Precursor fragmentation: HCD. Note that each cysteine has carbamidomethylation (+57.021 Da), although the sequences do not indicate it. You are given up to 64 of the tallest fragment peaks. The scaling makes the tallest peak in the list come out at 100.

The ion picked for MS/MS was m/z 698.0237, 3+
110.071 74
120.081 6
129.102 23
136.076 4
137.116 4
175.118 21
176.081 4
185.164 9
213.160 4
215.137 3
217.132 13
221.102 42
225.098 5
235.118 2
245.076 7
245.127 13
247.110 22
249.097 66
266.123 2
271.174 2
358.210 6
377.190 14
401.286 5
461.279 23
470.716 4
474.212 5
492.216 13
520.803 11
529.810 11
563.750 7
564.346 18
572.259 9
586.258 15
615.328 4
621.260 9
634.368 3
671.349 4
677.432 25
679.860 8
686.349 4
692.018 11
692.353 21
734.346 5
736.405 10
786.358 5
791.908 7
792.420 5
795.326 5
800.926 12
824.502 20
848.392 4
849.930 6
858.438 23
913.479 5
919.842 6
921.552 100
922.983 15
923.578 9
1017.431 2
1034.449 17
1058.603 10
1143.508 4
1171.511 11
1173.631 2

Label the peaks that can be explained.
175.12 = y1 +R | 401.29 = y3 +II | 564.35 = y4 +Y | 677.43 = y5 +I | 824.50 = y6 +F | 921.55 = y7 +P | 461.28 = y7^2 | 1058.60 = y8 +H | 529.81 = y8^2 | 1173.63 = y9 +D | 679.86 = y11^2 +NA | 736.41 = y12^2 +L | 800.93 = y13^2 +E | 858.44 = y14^2 +D | 615.33 = y15^3 +K | 249.10 = b2 +(-17.03)-QH | 377.19 = b3 +K | 492.22 = b4 +D | 621.26 = b5 +E | 734.35 = b6 +L | 848.39 = b7 +N | 1034.45 = b9 +AD | 1171.51 = b10 +H | 586.26 = b10^2 | 271.17 = y2-NH3 | 671.35 = y11-NH3^2 | 791.91 = y13-H2O^2 | 792.42 = y13-NH3^2 | 849.93 = y14-NH3^2 | 913.48 = y15-H2O^2 | 474.21 = b4-H2O | 1017.43 = b9-NH3 | 221.10 = a2 | 1143.51 = a10 | 692.02 = prec-H2O^3 | 692.35 = prec-NH3^3 | 217.13 = internal-PF-CO | 235.12 = internal-HP | 245.08 = internal-DE | 245.13 = internal-PF | 358.21 = internal-PFI | 110.07 = immonium H | 120.08 = immonium F | 136.08 = immonium Y

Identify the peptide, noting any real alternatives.
(-17.03)-QHKDELNADHPFIYIIR [0.99]